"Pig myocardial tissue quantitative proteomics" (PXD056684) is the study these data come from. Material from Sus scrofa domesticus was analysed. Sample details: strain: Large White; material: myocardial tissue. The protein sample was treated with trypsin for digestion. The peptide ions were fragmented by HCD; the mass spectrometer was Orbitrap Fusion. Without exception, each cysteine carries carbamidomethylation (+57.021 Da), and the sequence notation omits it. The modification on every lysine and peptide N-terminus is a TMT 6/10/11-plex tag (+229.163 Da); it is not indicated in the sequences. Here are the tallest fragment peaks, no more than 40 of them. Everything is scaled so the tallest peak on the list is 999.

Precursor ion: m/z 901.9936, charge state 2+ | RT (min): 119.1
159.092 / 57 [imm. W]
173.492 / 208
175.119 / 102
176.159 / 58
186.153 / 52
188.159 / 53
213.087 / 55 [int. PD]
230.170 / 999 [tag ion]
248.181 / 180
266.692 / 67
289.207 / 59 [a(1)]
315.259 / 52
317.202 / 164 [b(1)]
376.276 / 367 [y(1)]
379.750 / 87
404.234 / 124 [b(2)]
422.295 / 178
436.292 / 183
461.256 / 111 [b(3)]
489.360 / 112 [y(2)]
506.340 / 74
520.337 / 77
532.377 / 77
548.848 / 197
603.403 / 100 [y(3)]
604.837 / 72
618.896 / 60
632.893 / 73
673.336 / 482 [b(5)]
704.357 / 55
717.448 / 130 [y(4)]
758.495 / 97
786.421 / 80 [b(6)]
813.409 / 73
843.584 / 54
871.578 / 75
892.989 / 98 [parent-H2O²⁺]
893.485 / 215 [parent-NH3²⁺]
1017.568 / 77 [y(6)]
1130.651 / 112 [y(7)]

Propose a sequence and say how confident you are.
SSGPDLNWNNLK - confident, 99%

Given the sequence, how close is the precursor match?
With a calculated m/z of 901.9937, the error comes to -0.1 ppm.

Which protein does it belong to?
Serotransferrin (TF, P09571), residues 440 to 451 (other genes whose proteins hold it: 30).

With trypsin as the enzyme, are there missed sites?
It has none.

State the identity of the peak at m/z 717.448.
m/z 717.448 is labelled y(4), which refers to the last 4 residues (NNLK), charge 1+.